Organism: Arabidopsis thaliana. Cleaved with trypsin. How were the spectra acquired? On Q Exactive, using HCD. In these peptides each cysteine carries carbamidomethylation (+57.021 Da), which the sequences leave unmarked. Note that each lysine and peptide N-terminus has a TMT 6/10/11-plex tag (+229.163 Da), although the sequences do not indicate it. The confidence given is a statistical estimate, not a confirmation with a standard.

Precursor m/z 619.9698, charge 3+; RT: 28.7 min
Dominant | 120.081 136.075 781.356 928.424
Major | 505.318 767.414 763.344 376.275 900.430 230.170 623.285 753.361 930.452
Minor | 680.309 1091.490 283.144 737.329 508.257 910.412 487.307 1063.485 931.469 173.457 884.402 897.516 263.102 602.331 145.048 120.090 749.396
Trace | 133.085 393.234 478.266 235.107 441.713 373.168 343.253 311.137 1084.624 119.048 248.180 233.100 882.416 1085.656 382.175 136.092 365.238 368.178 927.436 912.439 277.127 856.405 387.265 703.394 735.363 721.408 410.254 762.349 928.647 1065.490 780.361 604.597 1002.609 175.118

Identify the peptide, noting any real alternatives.
  YDDGTFYFDEK (confidence 99%)

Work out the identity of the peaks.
{"immonium F": 120.08, "immonium Y": 136.08, "cleaved tag": 230.17, "internal FD-CO": 235.11, "internal FD": 263.10, "internal FY-CO": 283.14, "internal FY": 311.14, "a1": 365.24, "y1": 376.28, "b1": 393.23, "y2-H2O": 487.31, "y2": 505.32, "b2": 508.26, "y3-H2O": 602.33, "b3": 623.29, "b4": 680.31, "y4-H2O": 749.40, "a5": 753.36, "b5-H2O": 763.34, "y4": 767.41, "b5": 781.36, "a6": 900.43, "b6-H2O": 910.41, "b6": 928.42, "a7": 1063.49, "b7": 1091.49}

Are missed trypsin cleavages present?
It has none.

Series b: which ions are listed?
b1, b2, b3, b4, b5, b6 and b7.

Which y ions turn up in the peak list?
y1, y2 and y4.

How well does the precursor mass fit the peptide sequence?
Theory gives m/z 619.9698; the error is then +0.1 ppm.